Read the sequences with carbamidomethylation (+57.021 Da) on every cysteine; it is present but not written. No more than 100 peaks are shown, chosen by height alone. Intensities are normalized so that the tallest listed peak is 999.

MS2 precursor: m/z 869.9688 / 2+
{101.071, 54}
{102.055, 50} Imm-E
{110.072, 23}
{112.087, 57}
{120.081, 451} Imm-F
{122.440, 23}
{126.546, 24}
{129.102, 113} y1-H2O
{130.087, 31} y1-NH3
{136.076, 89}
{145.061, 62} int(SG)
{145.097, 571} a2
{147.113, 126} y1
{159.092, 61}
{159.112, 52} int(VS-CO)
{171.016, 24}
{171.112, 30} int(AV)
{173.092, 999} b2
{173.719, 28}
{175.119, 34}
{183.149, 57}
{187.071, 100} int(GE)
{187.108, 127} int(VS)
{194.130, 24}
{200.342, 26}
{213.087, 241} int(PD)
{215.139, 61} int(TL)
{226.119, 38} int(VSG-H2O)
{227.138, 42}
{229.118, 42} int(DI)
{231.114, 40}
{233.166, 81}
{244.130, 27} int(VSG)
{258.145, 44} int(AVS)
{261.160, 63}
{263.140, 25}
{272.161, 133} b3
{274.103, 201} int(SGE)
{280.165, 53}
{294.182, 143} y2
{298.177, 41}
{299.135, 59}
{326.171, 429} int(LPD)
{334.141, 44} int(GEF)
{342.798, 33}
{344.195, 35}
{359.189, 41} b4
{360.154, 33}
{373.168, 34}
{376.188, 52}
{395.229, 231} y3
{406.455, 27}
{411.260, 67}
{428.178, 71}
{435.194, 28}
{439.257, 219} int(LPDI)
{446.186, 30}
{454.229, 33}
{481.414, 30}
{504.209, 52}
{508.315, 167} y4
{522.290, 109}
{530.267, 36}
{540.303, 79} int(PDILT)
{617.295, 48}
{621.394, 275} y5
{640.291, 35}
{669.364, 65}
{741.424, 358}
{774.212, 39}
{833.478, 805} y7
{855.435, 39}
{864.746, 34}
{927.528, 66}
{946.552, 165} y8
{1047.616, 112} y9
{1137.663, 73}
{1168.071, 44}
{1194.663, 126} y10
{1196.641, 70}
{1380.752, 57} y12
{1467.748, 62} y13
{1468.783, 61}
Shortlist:
#1 TAVSGEFTLPDILTFK 99%
Modified residues: none; Elemental formula: C81H127N17O25; Backbone bonds with an ion: 12 of 15; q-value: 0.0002; Protein match: Uncharacterized protein (TPE_0893, S6A885); Position in protein: 318-333

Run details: Sample conditions: organism: Treponema pedis; material: cell pellet. The digestion used trypsin. Measurements were performed with Q Exactive as the instrument.